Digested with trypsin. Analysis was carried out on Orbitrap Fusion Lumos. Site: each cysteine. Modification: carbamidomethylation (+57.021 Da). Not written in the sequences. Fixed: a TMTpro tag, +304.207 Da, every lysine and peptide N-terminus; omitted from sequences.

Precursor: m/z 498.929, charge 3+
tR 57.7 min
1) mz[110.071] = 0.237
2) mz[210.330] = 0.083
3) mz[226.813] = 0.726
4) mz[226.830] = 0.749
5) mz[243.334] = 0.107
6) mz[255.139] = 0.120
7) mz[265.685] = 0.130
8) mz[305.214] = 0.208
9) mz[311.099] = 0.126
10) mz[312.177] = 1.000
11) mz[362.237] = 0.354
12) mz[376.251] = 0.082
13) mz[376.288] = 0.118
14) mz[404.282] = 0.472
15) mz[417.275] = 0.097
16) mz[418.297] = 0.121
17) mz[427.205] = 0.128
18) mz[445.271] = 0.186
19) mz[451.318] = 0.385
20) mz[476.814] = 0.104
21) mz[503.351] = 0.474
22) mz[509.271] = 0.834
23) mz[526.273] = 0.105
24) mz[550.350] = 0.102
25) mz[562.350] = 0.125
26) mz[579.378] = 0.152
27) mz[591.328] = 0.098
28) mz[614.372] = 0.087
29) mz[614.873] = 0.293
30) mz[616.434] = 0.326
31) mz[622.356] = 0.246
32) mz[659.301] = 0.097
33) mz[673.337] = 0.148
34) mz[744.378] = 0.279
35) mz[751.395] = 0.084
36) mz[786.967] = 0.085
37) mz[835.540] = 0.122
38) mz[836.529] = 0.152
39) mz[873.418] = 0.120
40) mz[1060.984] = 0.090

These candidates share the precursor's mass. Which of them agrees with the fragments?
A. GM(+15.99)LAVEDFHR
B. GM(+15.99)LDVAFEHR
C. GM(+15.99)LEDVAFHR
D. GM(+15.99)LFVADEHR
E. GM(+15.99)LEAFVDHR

The answer is E. Tally of matched b and y ions: 5 for A, 5 for B, 7 for C, 5 for D and 10 for E.

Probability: 99%
Fragment annotation:
- y2, 312.177
- y3, 427.205
- y4, 526.273
- y5, 673.337
- y6, 744.378
- y7, 873.418
- b1, 362.237
- b2, 509.271
- b3, 622.356
- b4, 751.395
- b2-CH4SO, 445.271
- H immonium, 110.071
- tag ion, 305.214